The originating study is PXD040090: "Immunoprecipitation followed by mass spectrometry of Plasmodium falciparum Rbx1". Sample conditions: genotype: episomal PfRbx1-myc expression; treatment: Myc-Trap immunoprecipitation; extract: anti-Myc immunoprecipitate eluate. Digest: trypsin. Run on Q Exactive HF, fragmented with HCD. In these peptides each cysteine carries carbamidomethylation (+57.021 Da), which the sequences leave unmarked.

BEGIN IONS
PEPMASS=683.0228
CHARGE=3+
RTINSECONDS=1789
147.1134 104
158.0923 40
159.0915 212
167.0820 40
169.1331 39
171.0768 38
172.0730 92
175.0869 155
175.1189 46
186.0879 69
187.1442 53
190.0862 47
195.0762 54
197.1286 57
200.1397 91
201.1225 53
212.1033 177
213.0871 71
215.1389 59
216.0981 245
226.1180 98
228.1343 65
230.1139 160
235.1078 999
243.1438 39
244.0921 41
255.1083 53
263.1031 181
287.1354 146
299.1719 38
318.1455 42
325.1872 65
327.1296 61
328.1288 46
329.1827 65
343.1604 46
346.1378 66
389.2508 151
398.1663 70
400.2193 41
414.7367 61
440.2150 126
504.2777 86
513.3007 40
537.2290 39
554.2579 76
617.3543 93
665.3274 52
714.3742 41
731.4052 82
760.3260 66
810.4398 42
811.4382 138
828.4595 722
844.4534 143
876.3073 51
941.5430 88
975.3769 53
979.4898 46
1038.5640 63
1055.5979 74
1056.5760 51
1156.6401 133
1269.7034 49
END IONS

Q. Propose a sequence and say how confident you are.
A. DFTQTNALTNLPNLDNKK
Confidence: confident

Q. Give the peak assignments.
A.
y(1): 147.1134
int NA-CO: 158.0923
int NA: 186.0879
int LT-CO: 187.1442
int LT-H2O: 197.1286
int NL-CO: 200.1397
int PN: 212.1033
int LT: 215.1389
int TN: 216.0981
int NL: 228.1343
int TQ: 230.1139
a(2): 235.1078
int NK: 243.1438
b(2): 263.1031
int TNA: 287.1354
int NAL: 299.1719
int NLP: 325.1872
int LTN: 329.1827
int NLD: 343.1604
b(3)-H2O: 346.1378
y(3): 389.2508
int TNAL: 400.2193
y(7)²⁺: 414.7367
int PNLD: 440.2150
y(4): 504.2777
int PNLDN: 554.2579
y(5): 617.3543
y(6)-NH3: 714.3742
y(6): 731.4052
b(7)-H2O: 760.3260
y(7)-H2O: 810.4398
y(7)-NH3: 811.4382
y(7): 828.4595
y(8): 941.5430
y(9)-NH3: 1038.5640
y(9): 1055.5979
y(10): 1156.6401
y(11): 1269.7034

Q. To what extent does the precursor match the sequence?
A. The calculated m/z equals 683.0200; accordingly, the error equals +4.1 ppm.